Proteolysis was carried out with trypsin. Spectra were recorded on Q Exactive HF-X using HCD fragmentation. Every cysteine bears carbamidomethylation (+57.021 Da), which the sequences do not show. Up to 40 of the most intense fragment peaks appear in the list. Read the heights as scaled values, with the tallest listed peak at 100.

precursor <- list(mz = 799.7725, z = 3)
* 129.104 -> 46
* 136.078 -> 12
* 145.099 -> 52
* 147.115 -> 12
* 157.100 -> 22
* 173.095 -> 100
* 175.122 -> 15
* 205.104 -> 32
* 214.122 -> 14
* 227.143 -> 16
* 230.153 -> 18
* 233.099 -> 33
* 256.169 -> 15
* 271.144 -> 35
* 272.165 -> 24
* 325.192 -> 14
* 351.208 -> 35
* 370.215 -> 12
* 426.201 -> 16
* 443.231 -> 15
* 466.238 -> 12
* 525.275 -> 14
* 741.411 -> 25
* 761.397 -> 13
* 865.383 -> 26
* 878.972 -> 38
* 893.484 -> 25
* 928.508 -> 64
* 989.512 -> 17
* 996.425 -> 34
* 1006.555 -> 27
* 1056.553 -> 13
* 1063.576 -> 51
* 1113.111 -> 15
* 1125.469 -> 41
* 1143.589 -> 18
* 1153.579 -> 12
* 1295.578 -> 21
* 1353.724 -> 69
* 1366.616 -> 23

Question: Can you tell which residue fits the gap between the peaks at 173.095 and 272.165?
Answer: They sit 99.070 apart, and that matches valine (V) (residue mass 99.068).

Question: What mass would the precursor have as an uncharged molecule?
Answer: Using (m/z − 1.00728) × 3, the mass is 2396.296 Da.

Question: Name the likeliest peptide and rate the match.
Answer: TAVNGVVSSTKPLSYGGTVIDGFK (confidence 99%)

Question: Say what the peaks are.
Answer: {"y_1": 147.115, "y_3": 351.208, "y_4": 466.238, "y_9": 893.484, "y_10": 1056.553, "y_11": 1143.589, "y_13": 1353.724, "y_14^2": 741.411, "y_17^2": 878.972, "y_18^2": 928.508, "y_20^2": 1006.555, "y_21^2": 1063.576, "y_22^2": 1113.111, "b_2": 173.095, "b_3": 272.165, "b_5": 443.231, "y_1-H2O": 129.104, "b_5-NH3": 426.201, "b_6-NH3": 525.275, "a_2": 145.099, "GV internal": 157.100, "VN internal": 214.122, "TK internal": 230.153, "GVV internal": 256.169, "VNG internal": 271.144, "VNGV internal": 370.215, "Imm-Y": 136.078}
Likely co-fragmented peptide: TMAGLEMTEEMAER/2 at m/z 799.86, with y_1 175.122, b_2 233.099, y_7 865.383, y_8 996.425, y_9 1125.469, y_11 1295.578, y_12 1366.616